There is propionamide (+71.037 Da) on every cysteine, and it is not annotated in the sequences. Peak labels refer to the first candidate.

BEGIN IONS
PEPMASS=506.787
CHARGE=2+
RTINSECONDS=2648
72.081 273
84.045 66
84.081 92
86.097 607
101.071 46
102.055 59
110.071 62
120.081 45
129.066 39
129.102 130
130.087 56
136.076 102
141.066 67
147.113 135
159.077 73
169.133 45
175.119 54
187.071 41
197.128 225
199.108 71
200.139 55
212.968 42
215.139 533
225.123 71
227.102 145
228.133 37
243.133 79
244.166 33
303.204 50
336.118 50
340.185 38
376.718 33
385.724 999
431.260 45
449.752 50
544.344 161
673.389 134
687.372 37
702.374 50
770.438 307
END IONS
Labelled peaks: 147.113 y1, 303.204 y3, 431.260 y4, 544.344 y5, 673.389 y6, 770.438 y7, 385.724 y7++, 243.133 b2, 340.185 b3, 129.102 y1-H2O, 130.087 y1-NH3, 376.718 y7-H2O++, 225.123 b2-H2O, 102.055 a1, 215.139 a2, 199.108 internal PE-CO, 227.102 internal PE, 72.081 V immonium, 84.045 E-H2O immonium, 84.081 K-NH3 immonium, 86.097 L/I immonium, 101.071 Q immonium
Best match: ELPELQGVK 99%
Modifications: none | Molecular formula: C45H77N11O15 | Theoretical neutral mass: 1011.5601 Da | Share of listed intensity explained: 79% | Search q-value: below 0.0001 | Source protein: Phosphoribosylformylglycinamidine synthase (PFAS, F1N4K1) | Protein positions: 58-66 | Precursor neutral mass: 1011.559 Da | Order not shown by the fragments: E1-L2, G7-V8

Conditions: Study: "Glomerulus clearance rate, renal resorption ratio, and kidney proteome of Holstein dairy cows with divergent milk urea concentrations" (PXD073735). The sample material stems from Bos taurus. Sample conditions: strain: German Holstein; material: kidney cortex and medulla; medium: total mixed ration, 15% crude protein. The protease here was trypsin. MS instrument: Q Exactive HF.